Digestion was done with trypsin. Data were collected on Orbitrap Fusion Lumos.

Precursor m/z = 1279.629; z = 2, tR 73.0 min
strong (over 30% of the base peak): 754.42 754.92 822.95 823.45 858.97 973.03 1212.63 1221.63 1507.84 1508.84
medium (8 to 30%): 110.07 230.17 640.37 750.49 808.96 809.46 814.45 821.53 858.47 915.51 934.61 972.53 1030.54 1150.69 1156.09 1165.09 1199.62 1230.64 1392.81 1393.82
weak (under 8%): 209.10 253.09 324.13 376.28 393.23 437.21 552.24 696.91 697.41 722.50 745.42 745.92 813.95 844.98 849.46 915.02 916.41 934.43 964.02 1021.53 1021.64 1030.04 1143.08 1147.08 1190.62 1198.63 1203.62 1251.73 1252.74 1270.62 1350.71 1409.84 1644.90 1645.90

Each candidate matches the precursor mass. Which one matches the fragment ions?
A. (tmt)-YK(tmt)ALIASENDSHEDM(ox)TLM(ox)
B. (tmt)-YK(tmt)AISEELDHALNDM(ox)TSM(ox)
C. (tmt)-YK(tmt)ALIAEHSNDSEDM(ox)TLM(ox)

The peptide is (tmt)-YK(tmt)AISEELDHALNDM(ox)TSM(ox) (B). Counting the matched b and y ions gives 4 for A, 13 for B and 4 for C.

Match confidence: firm, 99%
Peak assignments: 754.92: b9++ 13C | 823.45: b10++ 13C | 754.42: b9++ | 1508.84: b9 13C | 858.97: b11++ 13C | 1507.84: b9 | 822.95: b10++ | 230.17: cleaved tag | 858.47: b11++ | 110.07: H immonium | 821.53: b3 | 934.61: b4 | 750.49: b2 | 1150.69: b6 | 814.45: b10-H2O++ 13C | 1393.82: b8 13C | 1392.81: b8 | 1645.90: b10 13C | 813.95: b10-H2O++ | 437.21: int LDHA | 745.92: b9-H2O++ 13C | 915.02: b12++ | 1021.64: b5 | 324.13: int DHA | 849.46: b11-H2O++ | 722.50: a2 | 393.23: b1 | 1644.90: b10 | 745.42: b9-H2O++ | 1270.62: p-H2O++